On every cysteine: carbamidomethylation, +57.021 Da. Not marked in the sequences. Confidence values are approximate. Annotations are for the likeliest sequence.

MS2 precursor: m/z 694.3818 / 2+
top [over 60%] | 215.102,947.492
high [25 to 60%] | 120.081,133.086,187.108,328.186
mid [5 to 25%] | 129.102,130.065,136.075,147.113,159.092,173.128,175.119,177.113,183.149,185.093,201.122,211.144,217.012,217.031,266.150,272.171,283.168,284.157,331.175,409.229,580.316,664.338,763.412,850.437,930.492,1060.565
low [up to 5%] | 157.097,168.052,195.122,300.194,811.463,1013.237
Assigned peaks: {"175.119": "y1", "664.338": "y5", "763.412": "y6", "850.437": "y7", "947.492": "y8", "1060.565": "y9", "215.102": "b2", "328.186": "b3", "187.108": "a2", "300.194": "a3", "157.097": "internal-PS-CO", "183.149": "internal-LP-CO", "185.093": "internal-PS", "211.144": "internal-LP", "120.081": "immonium F"}
Peptide call: DVILPSVFENVR (confident, 99%)
PTMs: none | Chemical formula: C63H102N16O19 | Precursor mass error: -1.2 ppm | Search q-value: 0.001 | Taxon: Aspergillus fumigatus | Measured neutral mass: 1386.749 Da

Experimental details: The origin of the sample is Aspergillus fumigatus CEA10. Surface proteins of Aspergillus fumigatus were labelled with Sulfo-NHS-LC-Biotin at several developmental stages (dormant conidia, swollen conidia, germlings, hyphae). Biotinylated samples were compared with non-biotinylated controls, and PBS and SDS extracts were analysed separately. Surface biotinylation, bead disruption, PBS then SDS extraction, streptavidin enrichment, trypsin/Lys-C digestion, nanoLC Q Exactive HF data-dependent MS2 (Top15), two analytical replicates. Conditions of this sample: strain: CEA10; extract: SDS buffer extract. Digestion protease: trypsin. Analysis was carried out on Q Exactive HF.